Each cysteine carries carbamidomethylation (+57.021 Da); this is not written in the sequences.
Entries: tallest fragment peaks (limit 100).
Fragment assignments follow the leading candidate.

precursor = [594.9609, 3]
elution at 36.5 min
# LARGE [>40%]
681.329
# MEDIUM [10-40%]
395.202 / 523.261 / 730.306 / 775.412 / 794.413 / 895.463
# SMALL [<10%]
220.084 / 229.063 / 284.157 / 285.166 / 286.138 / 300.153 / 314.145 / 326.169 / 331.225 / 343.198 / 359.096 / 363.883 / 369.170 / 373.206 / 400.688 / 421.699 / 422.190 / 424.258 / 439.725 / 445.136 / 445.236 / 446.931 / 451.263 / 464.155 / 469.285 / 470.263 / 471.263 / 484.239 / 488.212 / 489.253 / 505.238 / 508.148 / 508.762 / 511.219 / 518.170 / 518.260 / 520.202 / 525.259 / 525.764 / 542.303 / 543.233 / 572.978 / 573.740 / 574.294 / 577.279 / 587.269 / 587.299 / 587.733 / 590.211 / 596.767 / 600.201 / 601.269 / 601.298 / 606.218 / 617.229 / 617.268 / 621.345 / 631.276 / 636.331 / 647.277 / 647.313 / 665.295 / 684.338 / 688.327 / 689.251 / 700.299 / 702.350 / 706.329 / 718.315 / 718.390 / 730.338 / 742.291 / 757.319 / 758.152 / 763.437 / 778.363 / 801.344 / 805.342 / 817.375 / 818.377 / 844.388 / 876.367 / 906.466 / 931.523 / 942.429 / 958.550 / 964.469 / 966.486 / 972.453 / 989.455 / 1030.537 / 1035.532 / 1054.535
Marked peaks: 395.202 y3; 523.261 y4; 681.329 y6; 794.413 y7; 895.463 y8; 966.486 y9; 470.263 b5; 601.298 b6; 730.338 b7; 817.375 b8; 989.455 b10; 577.279 y5-NH3; 439.725 y8-NH3²⁺; 1035.532 y10-H2O; 518.260 y10-H2O²⁺; 702.350 a7; 300.153 int. AID; 373.206 int. SATI
Candidate: AVAIDMESATISAQGYR
Match confidence: confident
Elemental formula: C75H123N21O27S
Mass error: -0.5 ppm
Intensity explained: 40%
Backbone bonds with an ion: 9 of 16
Protein match: AMP nucleosidase (amn, A0A0H3C461)
Taxon: Caulobacter vibrioides
Measured neutral mass: 1781.861 Da

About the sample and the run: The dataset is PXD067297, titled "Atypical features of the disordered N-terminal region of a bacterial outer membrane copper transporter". Sample: Caulobacter vibrioides NA1000. The sample: strain: NA1000; medium: PYE. The digestion used trypsin. These spectra were measured on timsTOF Pro.